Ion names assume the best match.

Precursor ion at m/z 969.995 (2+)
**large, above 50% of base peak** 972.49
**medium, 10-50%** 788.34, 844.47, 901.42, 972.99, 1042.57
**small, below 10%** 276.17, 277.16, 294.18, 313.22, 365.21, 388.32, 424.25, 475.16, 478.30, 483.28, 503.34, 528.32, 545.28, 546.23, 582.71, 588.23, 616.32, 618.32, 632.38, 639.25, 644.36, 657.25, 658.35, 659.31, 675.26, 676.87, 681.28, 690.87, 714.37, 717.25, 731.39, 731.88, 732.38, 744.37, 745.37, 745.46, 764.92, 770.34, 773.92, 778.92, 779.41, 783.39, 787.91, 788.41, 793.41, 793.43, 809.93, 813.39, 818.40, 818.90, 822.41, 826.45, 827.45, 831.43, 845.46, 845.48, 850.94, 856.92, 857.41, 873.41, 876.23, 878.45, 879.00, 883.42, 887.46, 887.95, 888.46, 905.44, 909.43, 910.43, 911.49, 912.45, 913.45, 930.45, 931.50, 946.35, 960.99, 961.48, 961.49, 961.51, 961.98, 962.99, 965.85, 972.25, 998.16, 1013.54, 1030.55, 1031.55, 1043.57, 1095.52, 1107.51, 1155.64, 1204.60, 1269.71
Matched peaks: y(2) +QF 294.18, y(3) +A 365.21, y(4) +L 478.30, y(8) 909.43, y(10) +SV 1095.52, b(5) 644.36, b(6) +S 731.39, b(7) +I 844.47, b(8) +S 931.50, b(9) +V 1030.55, b(14)^2 788.34, y(2)-H2O 276.17, y(5)-H2O 588.23, b(9)-NH3 1013.54, precursor-H2O^2 960.99, b(7) iso1 845.46, y(8) iso1 910.43, b(9) iso1 1031.55
Interpretation: IIC[+57.0215]KESISVSSEQLAQF, 99%
Modifications: carbamidomethylation on C3 | Molecular formula: C84H139N21O29S | Matched intensity: 22% | Backbone bonds with an ion: 8 of 16 | Protein: Carbonic anhydrase 1 (CA1, P00915) | Location: 211-227 | Residues whose order the peaks leave open: I1-E5, S10-Q13, Q16-F17

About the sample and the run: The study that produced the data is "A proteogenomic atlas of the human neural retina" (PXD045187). The origin of the sample is Homo sapiens. Sample conditions: material: neural retina; clinical group: healthy (no visual impairment). For digestion, chymotrypsin was used. Data were collected on timsTOF Pro 2. The fragment scans are low resolution (about ±0.5 m/z).